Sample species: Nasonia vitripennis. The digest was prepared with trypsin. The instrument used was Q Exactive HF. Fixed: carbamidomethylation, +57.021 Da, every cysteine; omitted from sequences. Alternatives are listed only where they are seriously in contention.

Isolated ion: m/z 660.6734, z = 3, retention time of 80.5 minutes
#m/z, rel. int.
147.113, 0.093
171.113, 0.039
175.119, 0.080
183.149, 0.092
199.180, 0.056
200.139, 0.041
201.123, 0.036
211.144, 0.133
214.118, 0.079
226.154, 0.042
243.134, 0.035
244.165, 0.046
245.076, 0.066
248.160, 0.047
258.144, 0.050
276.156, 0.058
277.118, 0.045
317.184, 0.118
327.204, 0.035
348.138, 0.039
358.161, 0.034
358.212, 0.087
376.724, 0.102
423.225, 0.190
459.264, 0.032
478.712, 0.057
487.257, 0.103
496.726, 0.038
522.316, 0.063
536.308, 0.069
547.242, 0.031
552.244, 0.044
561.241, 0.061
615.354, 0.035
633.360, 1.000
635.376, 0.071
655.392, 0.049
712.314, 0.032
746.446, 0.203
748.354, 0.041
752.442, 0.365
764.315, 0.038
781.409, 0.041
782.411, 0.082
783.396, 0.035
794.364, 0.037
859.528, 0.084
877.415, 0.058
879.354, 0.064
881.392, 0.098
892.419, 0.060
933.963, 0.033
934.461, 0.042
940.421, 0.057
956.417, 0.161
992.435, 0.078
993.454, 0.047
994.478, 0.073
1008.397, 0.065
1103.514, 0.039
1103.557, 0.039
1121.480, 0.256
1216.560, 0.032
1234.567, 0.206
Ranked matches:
1. IPKDMYEDELIPLFEK, 99%
PTMs: none
Calculated mass: 1978.9962 Da
Intensity explained: 60%
Bond coverage: 11 of 15
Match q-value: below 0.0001
Precursor neutral mass: 1978.998 Da
Residues the ladder does not order: K3-E7
Ion assignments:
147.113  y(1)
276.156  y(2)
423.225  y(3)
536.308  y(4)
633.360  y(5)
317.184  y(5)^2+
746.446  y(6)
859.528  y(7)
933.963  y(15)^2+
211.144  b(2)
877.415  b(7)
992.435  b(8)
496.726  b(8)^2+
1121.480  b(9)
561.241  b(9)^2+
1234.567  b(10)
258.144  y(2)-H2O
615.354  y(5)-H2O
552.244  b(9)-H2O^2+
1216.560  b(10)-H2O
183.149  a(2)
226.154  internal PK
243.134  internal EL
245.076  internal ED
277.118  internal FE
358.161  internal DEL
358.212  internal PLF
487.257  internal PLFE
934.461  y(15)^2+ isotope